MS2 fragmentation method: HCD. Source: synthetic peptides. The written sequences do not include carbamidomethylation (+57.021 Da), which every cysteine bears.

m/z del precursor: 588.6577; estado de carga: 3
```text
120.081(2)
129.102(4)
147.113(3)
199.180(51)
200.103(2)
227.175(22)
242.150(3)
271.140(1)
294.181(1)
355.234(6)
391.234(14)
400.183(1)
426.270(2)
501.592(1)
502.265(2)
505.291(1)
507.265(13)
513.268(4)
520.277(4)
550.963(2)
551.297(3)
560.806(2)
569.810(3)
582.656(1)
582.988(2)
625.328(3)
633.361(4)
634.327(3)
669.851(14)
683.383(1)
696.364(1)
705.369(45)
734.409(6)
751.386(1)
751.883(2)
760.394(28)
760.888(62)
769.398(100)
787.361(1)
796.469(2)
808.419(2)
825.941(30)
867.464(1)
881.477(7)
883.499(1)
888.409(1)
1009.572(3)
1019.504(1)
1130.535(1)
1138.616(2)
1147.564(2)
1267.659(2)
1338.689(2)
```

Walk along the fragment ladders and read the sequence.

The precursor m/z of 588.6577 at charge 3+ translates to a neutral mass of 1762.951 Da.

y ladder (C-terminus first), start = water + proton (19.018):
y1 147.113: +128.095 = K
y2 294.181: +147.068 = F
y3 391.234: +97.053 = P
y4 520.277: +129.043 = E
y5 633.361: +113.084 = L/I
y6 734.409: +101.048 = T
y7 881.477: +147.068 = F
y8 1009.572: +128.095 = K
y9 1138.616: +129.044 = E
y10 1267.659: +129.043 = E
y11 1338.689: +71.030 = A
Beyond the last y ion, up to the whole peptide (MH+): 425.27 = unidentified residues

The b series goes from the N-terminus, and its starting value is a proton (1.007):
b2 227.175: +226.168 = maybe L/I + L/I
b3 355.234: +128.059 = Q
b4 426.270: +71.036 = A

What the steps support is {226.168}QAAEEKFTLEPFK; they leave the rest open. I and L are not distinguished.

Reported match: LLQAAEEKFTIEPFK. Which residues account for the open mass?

LL accounts for the 226.168 gap (calc. 226.168).
The whole peptide comes to 1762.951 Da, against 1762.951 measured.

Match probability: 0.99
Peak labels: 769.40 [y(13)^2], 760.89 [y(13)-NH3^2], 199.18 [a(2)], 705.37 [y(12)^2], 825.94 [y(14)^2], 760.39 [y(13)-H2O^2], 227.18 [b(2)], 669.85 [y(11)^2], 391.23 [y(3)], 507.27 [b(9)-NH3^2], 881.48 [y(7)], 734.41 [y(6)], 355.23 [b(3)], 520.28 [y(4)], 513.27 [y(13)^3], 129.10 [y(1)-H2O], 633.36 [y(5)], 569.81 [y(9)^2], 634.33 [y(10)^2], 625.33 [y(10)-H2O^2], 551.30 [y(14)^3 M+1], 242.15 [int. LQ], 1009.57 [y(8)], 147.11 [y(1)], 550.96 [y(14)^3], 120.08 [imm F], 502.27 [y(4)-H2O], 582.99 [prec-NH3^3], 560.81 [y(9)-H2O^2], 1138.62 [y(9)], 426.27 [b(4)], 200.10 [int. QA], 1338.69 [y(11)], 1267.66 [y(10)], 696.36 [y(12)-H2O^2], 582.66 [prec-H2O^3], 505.29 [y(8)^2], 294.18 [y(2)], 400.18 [int. QAAE], 271.14 [int. QAA]